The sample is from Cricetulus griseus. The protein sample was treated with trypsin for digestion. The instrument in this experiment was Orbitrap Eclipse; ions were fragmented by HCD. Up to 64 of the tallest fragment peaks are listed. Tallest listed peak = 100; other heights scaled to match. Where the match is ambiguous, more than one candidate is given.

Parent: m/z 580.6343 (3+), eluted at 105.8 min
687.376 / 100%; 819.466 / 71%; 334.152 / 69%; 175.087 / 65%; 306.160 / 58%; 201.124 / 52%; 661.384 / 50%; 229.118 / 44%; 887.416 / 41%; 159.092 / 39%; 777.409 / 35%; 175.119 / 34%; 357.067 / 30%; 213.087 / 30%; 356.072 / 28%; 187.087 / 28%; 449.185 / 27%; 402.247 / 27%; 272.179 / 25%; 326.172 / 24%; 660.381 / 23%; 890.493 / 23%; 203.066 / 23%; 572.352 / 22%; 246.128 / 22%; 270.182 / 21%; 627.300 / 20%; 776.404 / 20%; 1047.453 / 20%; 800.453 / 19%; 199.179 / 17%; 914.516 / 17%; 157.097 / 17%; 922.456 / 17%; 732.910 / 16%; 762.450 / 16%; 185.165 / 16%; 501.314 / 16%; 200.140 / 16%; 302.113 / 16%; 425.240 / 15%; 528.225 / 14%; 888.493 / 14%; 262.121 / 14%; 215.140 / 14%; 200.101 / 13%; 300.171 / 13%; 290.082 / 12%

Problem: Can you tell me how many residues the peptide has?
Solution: Peptide length = 16 residues.

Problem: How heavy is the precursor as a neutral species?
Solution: It is 1738.881 Da, since (m/z − 1.00728) × 3 gives that value.

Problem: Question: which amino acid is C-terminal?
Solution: R, arginine.

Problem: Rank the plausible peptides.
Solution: SDPDLVAQNIDAVLNR
Assignment confidence: 0.99

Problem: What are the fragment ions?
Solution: 687.38 y6+; 175.12 y1+; 402.25 y3+; 326.17 int(PDL); 203.07 b2+; 572.35 y5+; 627.30 b6+; 800.45 y7+; 914.52 y8+; 501.31 y4+; 425.24 int(PDLV); 528.23 b5+

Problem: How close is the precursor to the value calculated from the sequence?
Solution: Calc. m/z 580.6356, error -2.2 ppm.

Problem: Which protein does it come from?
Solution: Nuclear RNA export factor 1 (H671_3g9643, G3II27), residues 236 to 251; number of other genes with the same peptide: 1.